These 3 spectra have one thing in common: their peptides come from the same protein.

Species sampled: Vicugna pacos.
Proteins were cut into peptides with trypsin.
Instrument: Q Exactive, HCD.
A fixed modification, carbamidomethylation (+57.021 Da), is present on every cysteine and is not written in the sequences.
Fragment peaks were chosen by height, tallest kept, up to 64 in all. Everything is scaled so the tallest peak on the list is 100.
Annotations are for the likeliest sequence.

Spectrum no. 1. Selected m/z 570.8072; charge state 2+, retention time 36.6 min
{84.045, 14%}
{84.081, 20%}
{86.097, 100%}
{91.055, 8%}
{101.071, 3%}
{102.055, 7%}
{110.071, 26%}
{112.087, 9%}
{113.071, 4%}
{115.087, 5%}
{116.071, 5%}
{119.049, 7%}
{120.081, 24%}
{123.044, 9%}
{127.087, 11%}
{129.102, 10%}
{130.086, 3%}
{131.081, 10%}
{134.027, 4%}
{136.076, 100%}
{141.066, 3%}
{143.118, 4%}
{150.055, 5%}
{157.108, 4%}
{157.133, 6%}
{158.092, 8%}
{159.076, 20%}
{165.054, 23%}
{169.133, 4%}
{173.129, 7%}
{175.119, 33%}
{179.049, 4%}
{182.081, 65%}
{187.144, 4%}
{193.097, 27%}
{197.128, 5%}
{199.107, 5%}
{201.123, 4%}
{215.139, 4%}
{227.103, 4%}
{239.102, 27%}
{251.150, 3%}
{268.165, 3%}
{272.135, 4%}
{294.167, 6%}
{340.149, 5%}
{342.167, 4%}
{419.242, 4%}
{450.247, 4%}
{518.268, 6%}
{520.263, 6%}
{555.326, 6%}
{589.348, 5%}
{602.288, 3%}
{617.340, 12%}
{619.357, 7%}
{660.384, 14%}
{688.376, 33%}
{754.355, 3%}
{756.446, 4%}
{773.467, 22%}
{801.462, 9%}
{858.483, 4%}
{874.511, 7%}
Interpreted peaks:
immonium L/I	86.097
immonium R-NH3	112.087
int TG-CO	131.081
immonium Y	136.076
int TG-H2O	141.066
int TG	159.076
int TV-CO	173.129
y1	182.081
int IT-CO	187.144
int IT-H2O	197.128
int TV	201.123
int IT	215.139
y2	239.102
y3	340.149
b4	518.268
a5	589.348
b5	617.340
a6	660.384
b6	688.376
a7	773.467
b7	801.462
Leading candidate: RPYTVAITGY - very high, 99%

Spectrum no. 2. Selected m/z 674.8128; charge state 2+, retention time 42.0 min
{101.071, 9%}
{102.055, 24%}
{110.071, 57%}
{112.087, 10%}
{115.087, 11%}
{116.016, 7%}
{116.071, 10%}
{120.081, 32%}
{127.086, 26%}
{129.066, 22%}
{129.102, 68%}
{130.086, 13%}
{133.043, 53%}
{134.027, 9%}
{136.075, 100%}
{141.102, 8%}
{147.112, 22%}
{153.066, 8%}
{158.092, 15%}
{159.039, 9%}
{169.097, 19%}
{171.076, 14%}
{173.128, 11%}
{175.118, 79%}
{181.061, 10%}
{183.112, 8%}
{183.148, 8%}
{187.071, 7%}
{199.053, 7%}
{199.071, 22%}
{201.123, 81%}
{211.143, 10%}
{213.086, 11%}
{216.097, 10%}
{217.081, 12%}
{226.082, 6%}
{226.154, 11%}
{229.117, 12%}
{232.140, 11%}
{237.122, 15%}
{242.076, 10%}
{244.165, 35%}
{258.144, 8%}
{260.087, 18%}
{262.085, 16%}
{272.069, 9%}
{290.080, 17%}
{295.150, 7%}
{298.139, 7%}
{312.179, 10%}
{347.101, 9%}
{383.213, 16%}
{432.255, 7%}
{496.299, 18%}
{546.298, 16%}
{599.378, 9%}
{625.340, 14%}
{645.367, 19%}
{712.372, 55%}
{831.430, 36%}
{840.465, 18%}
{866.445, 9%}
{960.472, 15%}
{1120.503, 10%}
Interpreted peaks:
immonium E	102.055
immonium R-NH3	112.087
immonium C(cam)	133.043
y1-NH3	158.092
y1	175.118
a2	201.123
b2	229.117
y2	232.140
int SLG	258.144
int CEG	347.101
y4	432.255
y5	546.298
y6	645.367
y8	831.430
y9	960.472
y10	1120.503
Leading candidate: DICEGQ(+0.98)VNSLGR - very high, 98%

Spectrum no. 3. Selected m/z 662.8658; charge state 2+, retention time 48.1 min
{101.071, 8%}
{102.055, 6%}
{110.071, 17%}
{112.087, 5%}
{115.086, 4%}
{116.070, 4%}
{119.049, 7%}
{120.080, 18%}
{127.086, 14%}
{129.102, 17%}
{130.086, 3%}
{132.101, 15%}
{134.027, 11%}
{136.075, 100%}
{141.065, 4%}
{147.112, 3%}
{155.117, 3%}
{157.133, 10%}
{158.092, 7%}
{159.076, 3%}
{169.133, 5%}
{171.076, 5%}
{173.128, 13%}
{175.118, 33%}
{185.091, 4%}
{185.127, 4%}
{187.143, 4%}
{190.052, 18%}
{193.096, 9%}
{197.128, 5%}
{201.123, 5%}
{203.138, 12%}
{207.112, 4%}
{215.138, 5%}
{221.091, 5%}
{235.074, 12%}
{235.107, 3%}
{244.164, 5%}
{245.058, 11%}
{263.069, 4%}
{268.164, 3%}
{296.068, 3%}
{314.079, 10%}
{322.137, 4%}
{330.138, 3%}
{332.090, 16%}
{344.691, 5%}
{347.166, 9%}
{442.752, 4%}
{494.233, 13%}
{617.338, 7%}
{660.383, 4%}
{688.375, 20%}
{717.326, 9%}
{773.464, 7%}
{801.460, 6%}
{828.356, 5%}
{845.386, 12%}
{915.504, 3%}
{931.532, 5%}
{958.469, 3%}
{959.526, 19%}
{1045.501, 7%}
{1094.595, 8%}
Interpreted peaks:
immonium R-NH3	112.087
y1	132.101
immonium Y	136.075
y2-H2O	185.127
y2	203.138
int TGY	322.137
b6²⁺	344.691
b8-H2O²⁺	442.752
b5	617.338
a6	660.383
b6	688.375
a7	773.464
b7	801.460
a9	931.532
b9	959.526
Leading candidate: RPYTVAITGYAL - very high, 99%

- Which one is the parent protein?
  Complement C3 (C3, A0A6I9IV73).